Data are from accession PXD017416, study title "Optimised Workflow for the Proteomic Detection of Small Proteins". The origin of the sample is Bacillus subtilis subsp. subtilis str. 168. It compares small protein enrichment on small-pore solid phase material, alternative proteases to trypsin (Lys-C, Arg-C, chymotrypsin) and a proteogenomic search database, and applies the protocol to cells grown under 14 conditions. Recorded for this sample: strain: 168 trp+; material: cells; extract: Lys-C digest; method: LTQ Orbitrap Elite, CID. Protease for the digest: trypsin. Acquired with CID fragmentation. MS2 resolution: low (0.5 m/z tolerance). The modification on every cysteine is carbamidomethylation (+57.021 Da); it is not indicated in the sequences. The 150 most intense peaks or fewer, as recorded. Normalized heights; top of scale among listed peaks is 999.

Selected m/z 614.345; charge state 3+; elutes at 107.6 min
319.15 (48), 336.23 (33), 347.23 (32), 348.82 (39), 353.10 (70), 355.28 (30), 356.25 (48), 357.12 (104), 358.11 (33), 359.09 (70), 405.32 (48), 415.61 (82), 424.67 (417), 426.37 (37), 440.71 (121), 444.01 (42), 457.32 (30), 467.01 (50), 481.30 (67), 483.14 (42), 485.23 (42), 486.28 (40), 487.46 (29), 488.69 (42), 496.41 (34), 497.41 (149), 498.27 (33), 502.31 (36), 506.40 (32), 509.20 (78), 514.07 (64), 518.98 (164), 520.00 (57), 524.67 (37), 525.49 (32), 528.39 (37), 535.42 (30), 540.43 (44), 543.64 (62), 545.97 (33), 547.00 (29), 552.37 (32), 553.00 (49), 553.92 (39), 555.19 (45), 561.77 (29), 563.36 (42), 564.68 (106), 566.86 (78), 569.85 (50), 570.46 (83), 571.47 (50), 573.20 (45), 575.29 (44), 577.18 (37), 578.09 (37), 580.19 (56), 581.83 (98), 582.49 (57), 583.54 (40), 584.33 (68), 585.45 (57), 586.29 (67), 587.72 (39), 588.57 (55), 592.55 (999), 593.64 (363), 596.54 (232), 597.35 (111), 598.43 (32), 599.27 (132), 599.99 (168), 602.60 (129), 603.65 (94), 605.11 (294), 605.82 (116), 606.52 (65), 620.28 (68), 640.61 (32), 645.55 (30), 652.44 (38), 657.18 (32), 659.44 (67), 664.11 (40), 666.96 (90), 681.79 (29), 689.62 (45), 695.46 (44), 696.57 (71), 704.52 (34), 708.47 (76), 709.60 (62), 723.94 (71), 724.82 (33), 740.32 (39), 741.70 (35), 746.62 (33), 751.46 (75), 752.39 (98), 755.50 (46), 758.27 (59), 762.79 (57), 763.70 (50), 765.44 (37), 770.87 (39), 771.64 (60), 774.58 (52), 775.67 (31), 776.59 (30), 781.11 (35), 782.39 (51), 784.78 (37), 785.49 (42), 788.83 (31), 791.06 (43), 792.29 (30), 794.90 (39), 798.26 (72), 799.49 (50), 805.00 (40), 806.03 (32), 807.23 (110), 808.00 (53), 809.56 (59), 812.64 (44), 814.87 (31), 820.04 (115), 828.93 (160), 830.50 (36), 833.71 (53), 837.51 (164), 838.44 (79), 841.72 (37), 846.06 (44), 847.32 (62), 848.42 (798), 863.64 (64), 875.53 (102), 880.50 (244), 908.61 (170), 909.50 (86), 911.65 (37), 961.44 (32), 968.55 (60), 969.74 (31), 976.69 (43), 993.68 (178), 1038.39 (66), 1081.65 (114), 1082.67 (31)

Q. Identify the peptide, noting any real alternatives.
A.
  IAPNITVK(+43.01)IPMTSDGLK | 0.90

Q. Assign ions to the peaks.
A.
424.67  y8++
440.71  b8++
497.41  b9++
620.28  y6
666.96  y12++
820.04  y15-H2O++
828.93  y15++
848.42  y8
880.50  b8
993.68  b9